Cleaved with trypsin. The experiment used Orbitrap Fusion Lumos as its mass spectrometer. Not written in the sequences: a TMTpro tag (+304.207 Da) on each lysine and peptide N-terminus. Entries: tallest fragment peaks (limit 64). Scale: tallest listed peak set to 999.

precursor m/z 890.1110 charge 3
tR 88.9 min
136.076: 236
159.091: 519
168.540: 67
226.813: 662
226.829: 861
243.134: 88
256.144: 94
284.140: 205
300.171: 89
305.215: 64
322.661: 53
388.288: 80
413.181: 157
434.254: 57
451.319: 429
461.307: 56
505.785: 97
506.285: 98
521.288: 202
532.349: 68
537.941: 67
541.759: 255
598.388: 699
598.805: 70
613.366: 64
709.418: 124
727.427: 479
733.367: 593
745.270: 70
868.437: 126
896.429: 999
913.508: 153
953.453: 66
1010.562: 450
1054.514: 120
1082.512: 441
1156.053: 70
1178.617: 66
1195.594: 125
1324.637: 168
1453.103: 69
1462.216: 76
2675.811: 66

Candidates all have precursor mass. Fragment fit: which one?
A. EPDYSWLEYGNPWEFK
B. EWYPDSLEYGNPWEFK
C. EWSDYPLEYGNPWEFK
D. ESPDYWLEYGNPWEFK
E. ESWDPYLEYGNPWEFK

Chosen: D (ESPDYWLEYGNPWEFK). How many b and y ions does each candidate match? 11 for A, 10 for B, 10 for C, 13 for D and 11 for E.

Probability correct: 0.99
Labelled peaks: 896.43 is b5 | 598.39 is y2 | 733.37 is b4 | 159.09 is W immonium | 727.43 is y3 | 1010.56 is y5 | 1082.51 is b6 | 451.32 is y1 | 136.08 is Y immonium | 284.14 is int. PW | 521.29 is b2 | 1324.64 is b8 | 413.18 is int. PWE | 913.51 is y4 | 868.44 is a5 | 1195.59 is b7 | 709.42 is y3-18 | 1054.51 is a6 | 506.29 is y5^2+ isotope | 505.79 is y5^2+ | 256.14 is int. PW-28 | 300.17 is int. WL | 243.13 is int. LE | 305.22 is tag ion | 434.25 is b1